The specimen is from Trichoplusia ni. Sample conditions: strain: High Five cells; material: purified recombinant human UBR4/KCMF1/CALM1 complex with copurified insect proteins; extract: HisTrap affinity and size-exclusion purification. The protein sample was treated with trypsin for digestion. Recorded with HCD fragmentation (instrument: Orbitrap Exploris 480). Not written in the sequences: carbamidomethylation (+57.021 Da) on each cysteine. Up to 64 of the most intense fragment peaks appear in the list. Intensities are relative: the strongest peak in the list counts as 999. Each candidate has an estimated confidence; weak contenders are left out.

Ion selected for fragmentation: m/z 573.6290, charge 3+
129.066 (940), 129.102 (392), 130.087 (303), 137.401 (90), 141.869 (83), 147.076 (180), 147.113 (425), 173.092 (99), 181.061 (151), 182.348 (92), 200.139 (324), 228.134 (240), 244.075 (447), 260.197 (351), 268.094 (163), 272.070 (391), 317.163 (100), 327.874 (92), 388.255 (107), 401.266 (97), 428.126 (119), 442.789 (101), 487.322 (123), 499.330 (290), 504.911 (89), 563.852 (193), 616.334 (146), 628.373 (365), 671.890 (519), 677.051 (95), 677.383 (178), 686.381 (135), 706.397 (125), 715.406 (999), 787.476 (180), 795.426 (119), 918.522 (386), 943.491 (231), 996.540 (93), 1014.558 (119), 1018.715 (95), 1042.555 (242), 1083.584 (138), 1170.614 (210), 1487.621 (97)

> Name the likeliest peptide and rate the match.
ECSSEEIRGAIVQLK
Estimated probability: 99%

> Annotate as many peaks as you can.
129.066 [internal GA], 129.102 [y1-H2O], 130.087 [y1-NH3], 147.113 [y1], 200.139 [internal VQ-CO], 228.134 [internal VQ], 260.197 [y2], 272.070 [b2-H2O], 388.255 [y3], 442.789 [y8^2+], 487.322 [y4], 499.330 [y9^2+], 563.852 [y10^2+], 628.373 [y11^2+], 671.890 [y12^2+], 706.397 [y13-H2O^2+], 715.406 [y13^2+], 795.426 [y14^2+]